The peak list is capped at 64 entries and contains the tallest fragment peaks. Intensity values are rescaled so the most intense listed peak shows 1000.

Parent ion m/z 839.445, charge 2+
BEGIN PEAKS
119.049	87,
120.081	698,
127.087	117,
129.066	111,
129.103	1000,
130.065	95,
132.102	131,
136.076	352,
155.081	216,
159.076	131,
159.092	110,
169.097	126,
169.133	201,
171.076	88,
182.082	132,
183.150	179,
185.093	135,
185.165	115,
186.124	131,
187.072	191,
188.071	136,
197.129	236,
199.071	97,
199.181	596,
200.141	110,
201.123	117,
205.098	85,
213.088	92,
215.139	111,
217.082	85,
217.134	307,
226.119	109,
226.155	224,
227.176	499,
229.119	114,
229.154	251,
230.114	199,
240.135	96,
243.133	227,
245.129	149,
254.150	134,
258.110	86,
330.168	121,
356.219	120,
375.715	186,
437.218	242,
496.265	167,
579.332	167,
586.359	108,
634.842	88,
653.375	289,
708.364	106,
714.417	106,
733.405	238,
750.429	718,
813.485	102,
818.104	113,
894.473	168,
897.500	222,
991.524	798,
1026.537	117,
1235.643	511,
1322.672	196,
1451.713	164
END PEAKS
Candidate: ILESPFPSVEAVARY - confident
Modified residues: none
Theoretical neutral mass: 1676.8774 Da
Intensity explained: 36%
Backbone bonds with an ion: 8 of 14
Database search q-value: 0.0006
Organism: Nitrospira moscoviensis
Measured neutral mass: 1676.875 Da
Residues whose order the peaks leave open: P5-F6, S8-V9, A11-R14
Fragment matches: 182.082 = y1+, 579.332 = y5+, 708.364 = y6+, 894.473 = y8+, 991.524 = y9+, 496.265 = y9++, 1235.643 = y11+, 1322.672 = y12+, 1451.713 = y13+, 227.176 = b2+, 356.219 = b3+, 199.181 = a2+, 330.168 = int LES, 120.081 = imm(F), 136.076 = imm(Y)

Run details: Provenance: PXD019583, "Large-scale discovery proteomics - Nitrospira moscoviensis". The material is from Nitrospira moscoviensis. Sample details: strain: M-1; genome: NZ_CP011801.1; material: cells; medium: NOB mineral salts medium with nitrite; setting: membrane bioreactor, steady state; extract: membrane protein fraction (DDM solubilised). Protein digestion was performed with chymotrypsin. The instrument was Q Exactive.